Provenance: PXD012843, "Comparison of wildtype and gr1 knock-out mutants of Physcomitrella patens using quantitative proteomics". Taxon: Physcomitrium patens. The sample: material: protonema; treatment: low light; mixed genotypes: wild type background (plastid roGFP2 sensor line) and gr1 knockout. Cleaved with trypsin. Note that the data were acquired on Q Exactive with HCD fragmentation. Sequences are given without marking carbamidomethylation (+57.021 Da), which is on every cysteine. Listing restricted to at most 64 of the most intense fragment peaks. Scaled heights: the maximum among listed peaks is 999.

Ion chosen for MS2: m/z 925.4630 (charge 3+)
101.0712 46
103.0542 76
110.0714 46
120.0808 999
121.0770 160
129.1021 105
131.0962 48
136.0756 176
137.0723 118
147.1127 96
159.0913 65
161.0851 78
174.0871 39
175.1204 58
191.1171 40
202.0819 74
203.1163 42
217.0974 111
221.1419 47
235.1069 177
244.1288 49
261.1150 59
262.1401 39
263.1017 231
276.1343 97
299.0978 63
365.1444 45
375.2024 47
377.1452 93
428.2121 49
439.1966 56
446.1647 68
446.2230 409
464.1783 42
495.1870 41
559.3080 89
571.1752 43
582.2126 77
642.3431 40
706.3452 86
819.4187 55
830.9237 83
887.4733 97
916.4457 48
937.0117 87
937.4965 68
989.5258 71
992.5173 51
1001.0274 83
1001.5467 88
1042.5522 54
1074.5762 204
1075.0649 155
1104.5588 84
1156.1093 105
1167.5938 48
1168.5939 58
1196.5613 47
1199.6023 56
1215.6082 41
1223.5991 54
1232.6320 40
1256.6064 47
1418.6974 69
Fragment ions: Imm-Q (101.0712); Imm-F (120.0808); y1-H2O (129.1021); Imm-Y (136.0756); y1 (147.1127); internal NS-CO (174.0871); internal NS (202.0819); a2 (235.1069); y2-H2O (244.1288); y2 (262.1401); b2 (263.1017); internal FQ (276.1343); internal NSY (365.1444); internal FQV (375.2024); b3 (377.1452); y4-H2O (428.2121); internal YFQ (439.1966); b4-H2O (446.1647); y4 (446.2230); b4 (464.1783); y5 (559.3080); y6-CH4SO (642.3431); y6 (706.3452); y7 (819.4187); y15^2 (830.9237); y16^2 (887.4733); y17^2 (937.0117); y9 (989.5258); y18-NH3^2 (992.5173); y18^2 (1001.0274); y19^2 (1074.5762); y10 (1104.5588); y20^2 (1156.1093); y21^2 (1199.6023); y11-NH3 (1215.6082); y11 (1232.6320); y13 (1418.6974)
Proposed sequence: FDNSYFQVLLEGEKDGLIM[Oxidation]LPSDK (99%)
Mods: oxidation on M19 | Molecular formula: C125H192N28O41S | Backbone bonds with an ion: 18 of 23 | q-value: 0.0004 | Precursor neutral mass: 2773.367 Da